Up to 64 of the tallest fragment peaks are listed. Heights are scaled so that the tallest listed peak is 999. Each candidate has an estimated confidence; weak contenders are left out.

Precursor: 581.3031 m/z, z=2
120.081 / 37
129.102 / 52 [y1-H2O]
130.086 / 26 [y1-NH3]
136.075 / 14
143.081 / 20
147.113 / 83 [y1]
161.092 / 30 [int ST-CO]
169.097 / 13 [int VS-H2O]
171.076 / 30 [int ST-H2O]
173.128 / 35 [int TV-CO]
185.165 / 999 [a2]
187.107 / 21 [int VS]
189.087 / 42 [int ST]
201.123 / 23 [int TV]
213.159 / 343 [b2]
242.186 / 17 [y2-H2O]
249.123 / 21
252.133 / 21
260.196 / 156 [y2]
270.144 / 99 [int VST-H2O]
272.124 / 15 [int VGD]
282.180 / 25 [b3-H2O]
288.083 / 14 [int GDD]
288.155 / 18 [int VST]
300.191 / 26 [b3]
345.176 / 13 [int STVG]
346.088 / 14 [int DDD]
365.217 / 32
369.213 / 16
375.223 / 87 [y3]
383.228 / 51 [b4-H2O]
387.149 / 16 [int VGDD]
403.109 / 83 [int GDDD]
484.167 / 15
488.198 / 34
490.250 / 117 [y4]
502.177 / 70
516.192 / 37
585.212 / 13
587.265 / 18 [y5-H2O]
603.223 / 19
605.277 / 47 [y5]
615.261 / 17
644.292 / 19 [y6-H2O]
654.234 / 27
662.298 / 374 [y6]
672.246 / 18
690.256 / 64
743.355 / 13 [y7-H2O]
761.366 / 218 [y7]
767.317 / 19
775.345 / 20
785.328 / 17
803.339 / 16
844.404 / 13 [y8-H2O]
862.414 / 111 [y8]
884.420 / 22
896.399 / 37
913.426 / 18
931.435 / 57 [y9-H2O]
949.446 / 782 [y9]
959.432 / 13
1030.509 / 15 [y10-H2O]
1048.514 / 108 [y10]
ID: IVSTVGDDDLK - firm, 99%
Error: -0.7 ppm | Matched intensity: 87% | Bonds covered: 10 of 10 | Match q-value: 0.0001 | Precursor neutral mass: 1160.592 Da | Residues whose order the peaks leave open: none

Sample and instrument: The biological material was derived from Marchantia polymorpha. Digest: trypsin. Instrument: Orbitrap Exploris 480 (fragmentation by HCD).